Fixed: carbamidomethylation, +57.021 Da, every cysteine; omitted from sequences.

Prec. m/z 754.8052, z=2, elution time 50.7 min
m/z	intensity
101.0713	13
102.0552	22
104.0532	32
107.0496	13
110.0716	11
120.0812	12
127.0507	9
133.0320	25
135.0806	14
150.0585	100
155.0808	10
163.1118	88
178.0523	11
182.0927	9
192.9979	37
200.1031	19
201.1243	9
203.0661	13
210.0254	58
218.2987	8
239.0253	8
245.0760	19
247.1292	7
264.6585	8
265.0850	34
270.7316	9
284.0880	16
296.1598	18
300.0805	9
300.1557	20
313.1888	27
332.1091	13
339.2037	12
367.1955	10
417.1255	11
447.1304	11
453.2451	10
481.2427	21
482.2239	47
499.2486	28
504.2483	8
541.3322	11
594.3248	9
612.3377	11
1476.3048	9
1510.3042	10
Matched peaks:
| m/z | ion |
|---|---|
| 150.0585 | y1+ |
| 482.2239 | b5-NH3+ |
| 265.0850 | y2+ |
| 104.0532 | imm M |
| 499.2486 | b5+ |
| 313.1888 | b3+ |
| 102.0552 | imm E |
| 481.2427 | b5-H2O+ |
| 300.1557 | LAD internal |
| 200.1031 | b2+ |
| 245.0760 | ED internal |
| 296.1598 | b3-NH3+ |
| 332.1091 | EDS internal |
| 203.0661 | DS internal |
| 101.0713 | a1+ |
| 417.1255 | DEGD internal |
| 612.3377 | b6+ |
| 367.1955 | b4-NH3+ |
| 594.3248 | b6-H2O+ |
| 182.0927 | b2-H2O+ |
Assignment: QALADIEDSDEGDM
Est. probability: 90%
Elemental formula: C59H93N15O29S
Precursor error: -1.7 ppm
Share of listed intensity explained: 52%
Cleavages seen: 6 of 13
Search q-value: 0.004
Precursor neutral mass: 1507.596 Da
Stretches of unproven order: Q1-A2, A4-D5, E7-G12

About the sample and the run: Peptides were produced with trypsin as the protease. Fragmentation by HCD; spectra measured on Q Exactive.